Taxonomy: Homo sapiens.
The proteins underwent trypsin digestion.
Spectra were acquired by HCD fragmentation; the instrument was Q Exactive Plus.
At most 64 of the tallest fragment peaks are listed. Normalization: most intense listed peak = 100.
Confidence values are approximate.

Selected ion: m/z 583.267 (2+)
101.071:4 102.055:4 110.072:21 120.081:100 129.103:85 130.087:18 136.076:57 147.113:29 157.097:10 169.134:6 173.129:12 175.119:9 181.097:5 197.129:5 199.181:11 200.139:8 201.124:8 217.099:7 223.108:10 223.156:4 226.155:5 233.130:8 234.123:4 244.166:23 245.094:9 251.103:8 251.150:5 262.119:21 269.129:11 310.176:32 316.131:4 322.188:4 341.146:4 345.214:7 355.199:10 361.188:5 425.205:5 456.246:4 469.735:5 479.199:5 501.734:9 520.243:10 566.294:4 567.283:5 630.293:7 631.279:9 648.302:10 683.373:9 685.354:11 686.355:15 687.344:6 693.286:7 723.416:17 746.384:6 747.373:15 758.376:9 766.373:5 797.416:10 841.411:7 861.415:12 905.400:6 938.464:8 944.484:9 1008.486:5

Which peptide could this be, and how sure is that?
YPM[+15.9949]AYVDYK [high]

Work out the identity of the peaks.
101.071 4 unknown
102.055 4 unknown
110.072 21 unknown
120.081 100 unknown
129.103 85 y1-H2O
130.087 18 y1-NH3
136.076 57 immonium Y
147.113 29 y1
157.097 10 unknown
169.134 6 unknown
173.129 12 unknown
175.119 9 unknown
181.097 5 unknown
197.129 5 unknown
199.181 11 unknown
200.139 8 unknown
201.124 8 unknown
217.099 7 unknown
223.108 10 unknown
223.156 4 unknown
226.155 5 unknown
233.130 8 a2
234.123 4 unknown
244.166 23 unknown
245.094 9 unknown
251.103 8 unknown
251.150 5 unknown
262.119 21 unknown
269.129 11 unknown
310.176 32 y2
316.131 4 internal-PM[+15.9949]A
322.188 4 unknown
341.146 4 unknown
345.214 7 unknown
355.199 10 unknown
361.188 5 unknown
425.205 5 y3
456.246 4 unknown
469.735 5 y8-CH4SO++
479.199 5 b4
501.734 9 y8++
520.243 10 unknown
566.294 4 unknown
567.283 5 unknown
630.293 7 unknown
631.279 9 unknown
648.302 10 unknown
683.373 9 unknown
685.354 11 unknown
686.355 15 unknown
687.344 6 y5
693.286 7 unknown
723.416 17 unknown
746.384 6 unknown
747.373 15 unknown
758.376 9 y6
766.373 5 unknown
797.416 10 unknown
841.411 7 y7-CH4SO
861.415 12 unknown
905.400 6 y7
938.464 8 y8-CH4SO
944.484 9 unknown
1008.486 5 unknown
Further peaks fit a co-eluting peptide: GVFNVQM[+15.9949]EPK/2 at m/z 582.79, with 157.097 is b2 | 244.166 is y2 | 520.243 is y4 | 648.302 is y5 | 747.373 is y6 | 861.415 is y7 | 1008.486 is y8